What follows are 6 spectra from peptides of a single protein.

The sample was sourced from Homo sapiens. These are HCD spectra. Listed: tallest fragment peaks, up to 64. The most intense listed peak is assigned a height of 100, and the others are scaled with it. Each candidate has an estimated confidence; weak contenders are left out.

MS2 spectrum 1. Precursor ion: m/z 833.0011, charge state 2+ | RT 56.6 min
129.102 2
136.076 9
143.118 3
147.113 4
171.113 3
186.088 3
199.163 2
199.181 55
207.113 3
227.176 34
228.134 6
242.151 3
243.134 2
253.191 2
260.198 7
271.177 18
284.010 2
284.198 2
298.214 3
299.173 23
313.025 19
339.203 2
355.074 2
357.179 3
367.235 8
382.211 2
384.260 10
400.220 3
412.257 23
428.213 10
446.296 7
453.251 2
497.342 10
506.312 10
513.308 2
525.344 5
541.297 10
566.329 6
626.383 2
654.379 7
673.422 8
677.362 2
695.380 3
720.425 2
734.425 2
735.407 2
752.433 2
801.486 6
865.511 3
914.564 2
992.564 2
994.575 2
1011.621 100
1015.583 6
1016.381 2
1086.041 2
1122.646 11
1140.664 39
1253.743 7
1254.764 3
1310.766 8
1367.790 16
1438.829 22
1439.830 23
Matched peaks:
y1: 147.11
y2: 260.20
y4: 446.30
y6: 673.42
y7: 801.49
y8: 914.56
y9: 1011.62
y9^2: 506.31
y10: 1140.66
y11: 1253.74
y12: 1310.77
y13: 1367.79
y14: 1438.83
b2: 227.18
b3: 298.21
b5: 412.26
b6: 525.34
b7: 654.38
b10: 992.56
y1-H2O: 129.10
y9-NH3: 994.58
y10-H2O: 1122.65
a2: 199.18
a5: 384.26
a6: 497.34
internal-GI-CO: 143.12
internal-GI: 171.11
internal-AGG: 186.09
internal-NL: 228.13
internal-LQ: 242.15
internal-IQ[+0.9840]: 243.13
internal-IAGG: 299.17
internal-PLQ: 339.20
internal-GGIQ[+0.9840]: 357.18
internal-PLQNL: 566.33
y14 iso1: 1439.83
Assignment: LIAGGIQ[+0.9840]PLQNLSVLK (confident, 99%)

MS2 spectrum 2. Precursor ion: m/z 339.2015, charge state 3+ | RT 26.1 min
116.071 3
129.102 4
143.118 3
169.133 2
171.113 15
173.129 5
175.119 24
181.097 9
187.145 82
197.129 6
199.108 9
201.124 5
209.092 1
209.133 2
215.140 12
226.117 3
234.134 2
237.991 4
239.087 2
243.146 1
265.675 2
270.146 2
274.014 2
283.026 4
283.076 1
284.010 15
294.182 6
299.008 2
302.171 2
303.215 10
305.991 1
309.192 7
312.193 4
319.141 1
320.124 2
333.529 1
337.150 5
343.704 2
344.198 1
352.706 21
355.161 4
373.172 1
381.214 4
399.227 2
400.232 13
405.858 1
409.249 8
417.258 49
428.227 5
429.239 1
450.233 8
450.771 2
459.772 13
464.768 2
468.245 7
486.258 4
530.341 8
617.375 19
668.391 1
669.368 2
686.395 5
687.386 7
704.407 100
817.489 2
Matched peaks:
y1: 175.12
y2: 303.22
y3: 417.26
y3^2: 209.13
y4: 530.34
y4^2: 265.68
y5: 617.38
y5^2: 309.19
y6: 704.41
y6^2: 352.71
y7: 817.49
y7^2: 409.25
y8^2: 459.77
b2: 199.11
b3: 312.19
b4: 399.23
b5: 486.26
y3-NH3: 400.23
y6-H2O: 686.40
y6-NH3: 687.39
y6-H2O^2: 343.70
y8-H2O^2: 450.77
b2-H2O: 181.10
b3-H2O: 294.18
b4-H2O: 381.21
b5-H2O: 468.25
a2: 171.11
parent-NH3^3: 333.53
internal-IS-CO: 173.13
internal-TI-CO: 187.15
internal-TI-H2O: 197.13
internal-IS: 201.12
internal-TI: 215.14
internal-NK: 243.15
internal-TIS: 302.17
Assignment: PTISSINKR (confident, 99%)

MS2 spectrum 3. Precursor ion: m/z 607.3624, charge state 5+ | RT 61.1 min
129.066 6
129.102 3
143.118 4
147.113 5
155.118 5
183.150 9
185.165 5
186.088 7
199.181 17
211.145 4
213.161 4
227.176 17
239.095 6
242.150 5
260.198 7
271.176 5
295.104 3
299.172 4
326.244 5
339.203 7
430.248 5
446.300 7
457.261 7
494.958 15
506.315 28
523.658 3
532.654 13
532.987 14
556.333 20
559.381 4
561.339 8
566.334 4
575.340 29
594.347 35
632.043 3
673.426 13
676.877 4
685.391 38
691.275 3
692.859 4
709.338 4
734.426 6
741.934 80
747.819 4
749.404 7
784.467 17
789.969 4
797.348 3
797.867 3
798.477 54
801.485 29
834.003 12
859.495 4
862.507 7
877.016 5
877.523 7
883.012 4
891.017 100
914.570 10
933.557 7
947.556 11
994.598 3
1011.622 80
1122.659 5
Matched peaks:
y1: 147.11
y2: 260.20
y4: 446.30
y5: 559.38
y6: 673.43
y7: 801.49
y8: 914.57
y9: 1011.62
y9^2: 506.32
b12^2: 685.39
b12^3: 457.26
b13^2: 741.93
b13^3: 494.96
b14^2: 798.48
b14^3: 532.65
b15^2: 834.00
b15^3: 556.33
b16^2: 862.51
b16^3: 575.34
b17^2: 891.02
b17^3: 594.35
b18^2: 947.56
b18^3: 632.04
y1-H2O: 129.10
y9-NH3: 994.60
y10-NH3: 1122.66
y10-H2O^2: 561.34
b12-NH3^2: 676.88
b14-NH3^2: 789.97
internal-AG: 129.07
internal-PL-CO: 183.15
internal-VL-CO: 185.17
internal-AGG: 186.09
internal-LI-CO: 199.18
internal-PL: 211.15
internal-VL: 213.16
internal-LI: 227.18
internal-IQ: 242.15
internal-GIQ: 299.17
internal-IQP: 339.20
internal-PLQNL: 566.33
b14^3 iso1: 532.99
Assignment: PKKRASVRMISDLIAGGIQPLQNLSVLK (confident, 99%)

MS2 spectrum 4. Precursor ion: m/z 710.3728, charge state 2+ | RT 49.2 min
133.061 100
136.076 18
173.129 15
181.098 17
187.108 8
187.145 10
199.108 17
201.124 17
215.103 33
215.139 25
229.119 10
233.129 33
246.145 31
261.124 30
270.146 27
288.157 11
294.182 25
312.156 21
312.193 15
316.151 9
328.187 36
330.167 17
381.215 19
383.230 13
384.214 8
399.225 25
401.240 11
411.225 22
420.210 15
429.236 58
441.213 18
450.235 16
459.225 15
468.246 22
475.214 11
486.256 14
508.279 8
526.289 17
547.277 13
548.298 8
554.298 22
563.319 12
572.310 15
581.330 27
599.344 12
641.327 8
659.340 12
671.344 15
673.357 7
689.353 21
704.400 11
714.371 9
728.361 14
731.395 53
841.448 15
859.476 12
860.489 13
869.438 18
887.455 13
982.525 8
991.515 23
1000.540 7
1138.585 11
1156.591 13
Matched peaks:
y1: 133.06
y2: 246.15
y4: 420.21
y7: 731.40
y9: 991.52
b2: 215.10
b3: 328.19
b4: 429.24
b5: 526.29
b6: 689.35
b8: 887.46
b9: 1000.54
y2-NH3: 229.12
y3-NH3: 316.15
y7-NH3: 714.37
b4-H2O: 411.23
b5-H2O: 508.28
b6-H2O: 671.34
b8-H2O: 869.44
b9-H2O: 982.53
b11-H2O: 1156.59
a2: 187.11
a4: 401.24
internal-IS-CO: 173.13
internal-TP-H2O: 181.10
internal-LT-CO: 187.15
internal-TP: 199.11
internal-IS: 201.12
internal-LT: 215.14
internal-PY-CO: 233.13
internal-PY: 261.12
internal-ISS-H2O: 270.15
internal-ISS: 288.16
internal-LTP-H2O: 294.18
internal-DLT-H2O: 312.16
internal-LTP: 312.19
internal-DLT: 330.17
internal-PTIS: 399.23
internal-TPYP: 459.23
internal-PTISS: 486.26
internal-PYPTI: 572.31
internal-PTISSI: 599.34
internal-PYPTIS: 659.34
Y immonium: 136.08
Assignment: VDLTPYPTISSIN (confident, 99%)

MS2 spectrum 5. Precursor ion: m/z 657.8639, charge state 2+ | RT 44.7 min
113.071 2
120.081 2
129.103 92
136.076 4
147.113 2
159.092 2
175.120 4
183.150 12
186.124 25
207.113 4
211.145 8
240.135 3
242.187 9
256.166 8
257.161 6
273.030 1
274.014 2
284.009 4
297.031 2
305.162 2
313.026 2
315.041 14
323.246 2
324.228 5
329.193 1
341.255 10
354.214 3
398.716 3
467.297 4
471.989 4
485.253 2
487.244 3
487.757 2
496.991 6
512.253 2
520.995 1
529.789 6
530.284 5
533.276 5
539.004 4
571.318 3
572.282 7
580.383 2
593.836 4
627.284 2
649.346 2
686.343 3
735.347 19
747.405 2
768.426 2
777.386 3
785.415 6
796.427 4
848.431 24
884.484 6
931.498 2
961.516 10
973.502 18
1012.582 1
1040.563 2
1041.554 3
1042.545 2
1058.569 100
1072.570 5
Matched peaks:
y1: 175.12
y3: 485.25
y4: 572.28
y5: 735.35
y6: 848.43
y7: 961.52
y8: 1058.57
y8^2: 529.79
y9^2: 593.84
b3: 257.16
b4: 354.21
b5: 467.30
b6: 580.38
y2-NH3: 305.16
y8-H2O: 1040.56
b3-NH3: 240.14
parent-NH3^2: 649.35
internal-PI-CO: 183.15
internal-GK: 186.12
internal-PI: 211.15
internal-PIL: 324.23
F immonium: 120.08
Y immonium: 136.08
Assignment: AGKPILYSYFR (confident, 99%)

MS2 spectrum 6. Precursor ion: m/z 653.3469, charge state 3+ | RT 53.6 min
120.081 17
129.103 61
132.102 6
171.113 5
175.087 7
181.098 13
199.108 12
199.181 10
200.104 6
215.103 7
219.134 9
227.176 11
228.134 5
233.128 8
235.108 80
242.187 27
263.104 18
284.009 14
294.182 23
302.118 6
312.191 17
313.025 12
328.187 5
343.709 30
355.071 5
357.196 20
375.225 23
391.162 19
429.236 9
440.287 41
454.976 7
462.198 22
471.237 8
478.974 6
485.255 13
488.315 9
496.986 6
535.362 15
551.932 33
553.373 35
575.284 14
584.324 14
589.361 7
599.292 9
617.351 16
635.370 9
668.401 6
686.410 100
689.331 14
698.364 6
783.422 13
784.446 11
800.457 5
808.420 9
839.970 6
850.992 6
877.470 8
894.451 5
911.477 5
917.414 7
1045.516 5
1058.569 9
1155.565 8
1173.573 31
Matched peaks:
y3: 375.23
y4: 488.32
y5: 589.36
y6: 686.41
y6^2: 343.71
y11^2: 635.37
y14^2: 784.45
b2: 263.10
b3: 391.16
b4: 462.20
b5: 575.28
b6: 689.33
b8: 917.41
b9: 1045.52
b10: 1173.57
y6-H2O: 668.40
y15-NH3^2: 839.97
b10-H2O: 1155.57
b14-H2O^2: 783.42
a2: 235.11
internal-PT-CO: 171.11
internal-PT-H2O: 181.10
internal-PT: 199.11
internal-QA: 200.10
internal-LN: 228.13
internal-LK: 242.19
internal-PTL-H2O: 294.18
internal-PTL: 312.19
internal-PMK: 357.20
internal-PTLK: 440.29
internal-NPMK: 471.24
internal-PMKQ: 485.26
internal-PTLKI: 553.37
internal-PMKQV: 584.32
F immonium: 120.08
Assignment: DFQALNPMKQVPTLKID (fairly confident, 90%)

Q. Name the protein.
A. Maleylacetoacetate isomerase (GSTZ1, O43708).

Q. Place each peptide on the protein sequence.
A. AGKPILYSYFR (3-13), DFQALNPMKQVPTLKID (49-65), PKKRASVRMISDLIAGGIQPLQNLSVLK (93-120), LIAGGIQPLQNLSVLK (105-120), VDLTPYPTISSIN (178-190), PTISSINKR (184-192).

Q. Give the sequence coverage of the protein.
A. 33% of the sequence (71 out of 216 residues).